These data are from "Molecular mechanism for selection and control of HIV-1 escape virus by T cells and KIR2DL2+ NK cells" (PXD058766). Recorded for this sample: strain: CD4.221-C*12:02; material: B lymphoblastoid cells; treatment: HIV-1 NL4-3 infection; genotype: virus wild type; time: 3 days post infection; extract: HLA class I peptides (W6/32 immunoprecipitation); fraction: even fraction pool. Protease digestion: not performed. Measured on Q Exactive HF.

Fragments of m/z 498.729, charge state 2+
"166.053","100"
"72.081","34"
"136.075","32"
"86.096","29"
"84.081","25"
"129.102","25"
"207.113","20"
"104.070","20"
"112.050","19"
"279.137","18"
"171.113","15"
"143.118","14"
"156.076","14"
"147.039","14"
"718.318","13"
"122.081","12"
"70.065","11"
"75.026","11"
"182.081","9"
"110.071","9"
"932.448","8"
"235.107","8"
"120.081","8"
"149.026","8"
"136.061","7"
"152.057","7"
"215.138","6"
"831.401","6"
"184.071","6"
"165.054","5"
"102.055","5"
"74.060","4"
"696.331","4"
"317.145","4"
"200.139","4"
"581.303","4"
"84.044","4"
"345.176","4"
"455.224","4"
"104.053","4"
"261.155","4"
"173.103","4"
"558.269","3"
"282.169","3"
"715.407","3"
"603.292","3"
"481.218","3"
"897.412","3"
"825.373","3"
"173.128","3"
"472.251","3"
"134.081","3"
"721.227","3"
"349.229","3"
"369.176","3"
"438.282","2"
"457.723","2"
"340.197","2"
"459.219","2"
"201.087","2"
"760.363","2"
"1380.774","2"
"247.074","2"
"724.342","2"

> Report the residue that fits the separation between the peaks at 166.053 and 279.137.
With a residue mass of 113.084, leucine or isoleucine (L/I) matches the gap of 113.084.

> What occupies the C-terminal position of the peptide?
M (methionine).

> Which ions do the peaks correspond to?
{"y1": 166.053, "y2": 279.137, "b2": 200.139, "b5": 472.251, "b6": 603.292, "b7": 718.318, "b8": 831.401, "y1-CH4SO": 102.055, "y2-CH4SO": 215.138, "b4-H2O": 340.197, "b5-NH3": 455.224, "imm K-NH3": 84.081, "imm L/I": 86.096, "imm M": 104.053}

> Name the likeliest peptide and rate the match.
KASANMDLM(+15.99) (very high, 99%)

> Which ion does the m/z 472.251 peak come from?
m/z 472.251: b5, the first 5 residues (KASAN), charge 1+.

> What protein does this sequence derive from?
Cytosol aminopeptidase (LAP3, P28838, Homo sapiens), residues 294 to 302.

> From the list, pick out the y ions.
y1 and y2.